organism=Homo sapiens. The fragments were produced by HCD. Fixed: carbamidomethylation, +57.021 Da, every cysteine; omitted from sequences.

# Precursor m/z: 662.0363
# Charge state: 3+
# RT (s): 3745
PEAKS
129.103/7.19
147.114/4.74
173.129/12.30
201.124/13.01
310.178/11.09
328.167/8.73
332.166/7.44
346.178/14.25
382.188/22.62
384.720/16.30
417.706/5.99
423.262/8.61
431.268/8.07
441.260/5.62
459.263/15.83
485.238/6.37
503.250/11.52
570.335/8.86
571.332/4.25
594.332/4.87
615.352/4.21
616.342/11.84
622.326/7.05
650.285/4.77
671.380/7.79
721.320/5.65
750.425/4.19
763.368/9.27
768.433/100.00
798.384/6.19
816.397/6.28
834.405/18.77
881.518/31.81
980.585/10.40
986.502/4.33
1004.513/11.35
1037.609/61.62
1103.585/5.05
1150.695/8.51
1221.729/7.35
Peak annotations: 147.114 -> y1 | 310.178 -> y2 | 423.262 -> y3 | 768.433 -> y6 | 384.720 -> y6²⁺ | 881.518 -> y7 | 441.260 -> y7²⁺ | 980.585 -> y8 | 1037.609 -> y9 | 1150.695 -> y10 | 834.405 -> b8 | 1004.513 -> b10 | 1103.585 -> b11 | 129.103 -> y1-H2O | 750.425 -> y6-H2O | 816.397 -> b8-H2O | 986.502 -> b10-H2O | 173.129 -> int SI-CO | 201.124 -> int SI | 328.167 -> int LTM-H2O | 346.178 -> int LTM | 459.263 -> int ILTM
Proposed peptide: SGVWFVASIGVILTMLYK 0.90
Modified residues: none | Elemental formula: C96H150N20O23S | Calculated monoisotopic mass: 1983.0903 Da | Precursor error: -1.6 ppm | Matched intensity: 73% | Order taken from the database: S1-S8, L13-M15